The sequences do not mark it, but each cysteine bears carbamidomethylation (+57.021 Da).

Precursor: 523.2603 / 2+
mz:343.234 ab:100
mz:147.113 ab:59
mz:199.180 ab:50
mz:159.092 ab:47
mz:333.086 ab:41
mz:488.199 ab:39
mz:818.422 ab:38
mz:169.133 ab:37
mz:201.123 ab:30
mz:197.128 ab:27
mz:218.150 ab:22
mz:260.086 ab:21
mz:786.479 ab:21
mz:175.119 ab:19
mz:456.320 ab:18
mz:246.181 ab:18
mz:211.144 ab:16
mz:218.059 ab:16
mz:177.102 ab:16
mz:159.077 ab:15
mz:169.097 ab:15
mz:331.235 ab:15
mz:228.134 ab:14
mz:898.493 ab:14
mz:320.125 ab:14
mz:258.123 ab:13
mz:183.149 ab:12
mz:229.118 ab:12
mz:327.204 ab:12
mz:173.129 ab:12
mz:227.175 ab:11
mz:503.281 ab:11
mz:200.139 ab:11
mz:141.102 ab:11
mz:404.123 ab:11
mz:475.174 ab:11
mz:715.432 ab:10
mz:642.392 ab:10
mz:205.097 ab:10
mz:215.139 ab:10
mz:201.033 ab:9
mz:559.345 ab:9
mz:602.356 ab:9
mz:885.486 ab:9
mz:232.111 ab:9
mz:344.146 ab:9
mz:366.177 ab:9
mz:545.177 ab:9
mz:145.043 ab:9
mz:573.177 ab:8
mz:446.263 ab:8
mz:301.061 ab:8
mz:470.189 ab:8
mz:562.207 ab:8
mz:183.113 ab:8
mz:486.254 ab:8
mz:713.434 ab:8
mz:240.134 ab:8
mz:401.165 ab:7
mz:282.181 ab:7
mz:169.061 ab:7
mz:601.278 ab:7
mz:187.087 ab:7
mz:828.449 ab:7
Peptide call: CGDAWLPVK [99%]
Modifications: only the fixed ones
Theoretical neutral mass: 1044.5063 Da
Mass error: -0.2 ppm
Backbone bonds with an ion: 8 of 8
Termini: one end was not made by the enzyme
Order taken from the database: none
Fragment matches: y1 (147.113), imm. W (159.092), b2 (218.059), y2 (246.181), b3 (333.086), y3 (343.234), b4 (404.123), y4 (456.320), y5 (642.392), y6 (713.434), y8 (885.486)

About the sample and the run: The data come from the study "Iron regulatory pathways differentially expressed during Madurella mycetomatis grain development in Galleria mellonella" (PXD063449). The sample is from Madurella mycetomatis. Sample details: strain: MM55; material: mycelia; treatment: iron limitation; time: 7 days; medium: iron-deplete yeast nitrogen base with glucose and glutamine, pH 6.5; extract: SDS lysate, FASP tryptic digest. The digest was prepared with trypsin. Precursors were fragmented using HCD; instrument: Q Exactive.